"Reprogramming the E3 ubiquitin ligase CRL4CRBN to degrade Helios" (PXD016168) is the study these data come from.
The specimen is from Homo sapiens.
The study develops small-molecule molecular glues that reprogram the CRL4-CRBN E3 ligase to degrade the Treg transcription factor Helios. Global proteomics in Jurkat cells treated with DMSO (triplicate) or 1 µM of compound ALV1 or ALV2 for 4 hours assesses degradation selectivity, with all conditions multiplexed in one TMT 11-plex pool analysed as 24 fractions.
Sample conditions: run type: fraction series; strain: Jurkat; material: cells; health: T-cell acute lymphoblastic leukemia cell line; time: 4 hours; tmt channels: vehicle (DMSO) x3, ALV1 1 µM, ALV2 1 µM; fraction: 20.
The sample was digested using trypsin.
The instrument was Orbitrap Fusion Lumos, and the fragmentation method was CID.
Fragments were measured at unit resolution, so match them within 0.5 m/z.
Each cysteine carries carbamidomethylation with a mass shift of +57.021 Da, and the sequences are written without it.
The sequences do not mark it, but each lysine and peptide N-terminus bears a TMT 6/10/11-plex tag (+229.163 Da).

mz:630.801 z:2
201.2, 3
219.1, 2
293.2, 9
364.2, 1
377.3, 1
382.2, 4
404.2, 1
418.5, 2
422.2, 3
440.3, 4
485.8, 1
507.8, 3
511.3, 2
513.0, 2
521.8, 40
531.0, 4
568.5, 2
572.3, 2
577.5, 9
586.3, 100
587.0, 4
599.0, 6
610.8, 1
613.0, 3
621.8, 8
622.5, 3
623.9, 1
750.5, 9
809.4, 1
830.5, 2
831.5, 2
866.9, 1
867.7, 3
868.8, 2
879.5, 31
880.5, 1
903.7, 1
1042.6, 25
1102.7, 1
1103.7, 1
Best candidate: FGSTQEYEA, 99%
Formula: C53[13C]4H82N11[15N]O20 | Share of listed intensity explained: 29% | Backbone bonds with an ion: 4 of 8 | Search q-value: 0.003 | Protein's organism: Homo sapiens | Neutral mass: 1259.587 Da
Peak annotations:
201.2, 3 "y2-H2O"
219.1, 2 "y2"
293.2, 9 "none"
364.2, 1 "none"
377.3, 1 "b1"
382.2, 4 "y3"
404.2, 1 "none"
418.5, 2 "none"
422.2, 3 "none"
440.3, 4 "none"
485.8, 1 "none"
507.8, 3 "none"
511.3, 2 "y4"
513.0, 2 "none"
521.8, 40 "none"
531.0, 4 "none"
568.5, 2 "none"
572.3, 2 "none"
577.5, 9 "none"
586.3, 100 "none"
587.0, 4 "none"
599.0, 6 "none"
610.8, 1 "none"
613.0, 3 "none"
621.8, 8 "precursor-H2O^2"
622.5, 3 "none"
623.9, 1 "none"
750.5, 9 "b5"
809.4, 1 "y7-H2O"
830.5, 2 "none"
831.5, 2 "none"
866.9, 1 "none"
867.7, 3 "none"
868.8, 2 "none"
879.5, 31 "b6"
880.5, 1 "b6 isotope"
903.7, 1 "none"
1042.6, 25 "b7"
1102.7, 1 "none"
1103.7, 1 "none"